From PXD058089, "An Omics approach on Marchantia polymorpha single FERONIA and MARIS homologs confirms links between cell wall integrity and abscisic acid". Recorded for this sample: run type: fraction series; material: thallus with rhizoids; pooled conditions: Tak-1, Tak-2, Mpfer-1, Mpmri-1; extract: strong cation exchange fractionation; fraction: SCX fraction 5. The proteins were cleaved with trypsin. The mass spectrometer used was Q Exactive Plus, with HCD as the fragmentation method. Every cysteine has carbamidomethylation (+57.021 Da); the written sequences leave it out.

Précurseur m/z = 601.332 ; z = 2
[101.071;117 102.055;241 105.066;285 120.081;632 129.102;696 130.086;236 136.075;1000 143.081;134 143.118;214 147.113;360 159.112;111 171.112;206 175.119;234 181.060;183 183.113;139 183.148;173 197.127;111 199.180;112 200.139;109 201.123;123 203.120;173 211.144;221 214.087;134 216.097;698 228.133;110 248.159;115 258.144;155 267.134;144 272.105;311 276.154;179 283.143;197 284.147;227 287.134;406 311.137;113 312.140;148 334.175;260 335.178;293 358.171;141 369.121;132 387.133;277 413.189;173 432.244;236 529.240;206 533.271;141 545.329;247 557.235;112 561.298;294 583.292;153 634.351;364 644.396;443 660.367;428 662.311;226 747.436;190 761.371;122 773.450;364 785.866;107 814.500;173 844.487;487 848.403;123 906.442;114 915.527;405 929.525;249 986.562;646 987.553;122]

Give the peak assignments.
175.119	y1 +R
561.298	y5
660.367	y6 +V
773.450	y7 +L
844.487	y8 +A
915.527	y9 +A
986.562	y10 +A
216.097	b2 +SQ
287.134	b3 +A
358.171	b4 +A
101.071	imm(Q)
102.055	imm(E)

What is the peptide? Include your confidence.
1. SQAAALVAEVSR | 0.99